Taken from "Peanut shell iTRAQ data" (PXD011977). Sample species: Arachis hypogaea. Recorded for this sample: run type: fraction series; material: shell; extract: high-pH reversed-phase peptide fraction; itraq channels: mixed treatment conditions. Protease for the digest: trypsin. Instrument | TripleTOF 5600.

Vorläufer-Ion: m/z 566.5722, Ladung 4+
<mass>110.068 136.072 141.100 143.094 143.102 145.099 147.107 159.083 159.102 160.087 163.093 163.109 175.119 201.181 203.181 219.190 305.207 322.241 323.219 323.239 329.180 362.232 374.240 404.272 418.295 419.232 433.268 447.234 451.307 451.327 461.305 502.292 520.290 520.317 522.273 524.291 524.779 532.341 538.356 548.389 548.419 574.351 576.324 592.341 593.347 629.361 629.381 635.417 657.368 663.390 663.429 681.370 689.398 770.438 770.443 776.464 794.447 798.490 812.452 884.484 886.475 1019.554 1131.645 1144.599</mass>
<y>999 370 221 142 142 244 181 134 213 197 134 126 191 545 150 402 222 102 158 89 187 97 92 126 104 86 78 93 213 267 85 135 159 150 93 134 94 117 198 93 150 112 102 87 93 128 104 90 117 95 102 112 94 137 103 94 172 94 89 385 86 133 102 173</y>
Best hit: [iTRAQ8plex]-AGSHLNYPLHAFISK[iTRAQ8plex]
Certainty: 0.98
Close rivals: none
Calculated monoisotopic mass: 2262.2734 Da | Precursor error: -6.1 ppm | Explained intensity: 31% | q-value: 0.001 | Observed mass: 2262.260 Da
Annotation: 110.068 -> Imm-H, 136.072 -> Imm-Y, 329.180 -> b_4^2, 433.268 -> b_2, 451.327 -> y_1, 502.292 -> b_3-H2O, 538.356 -> y_2, 629.361 -> a_4, 657.368 -> b_4, 770.443 -> b_5, 798.490 -> y_4, 884.484 -> b_6, 1144.599 -> b_8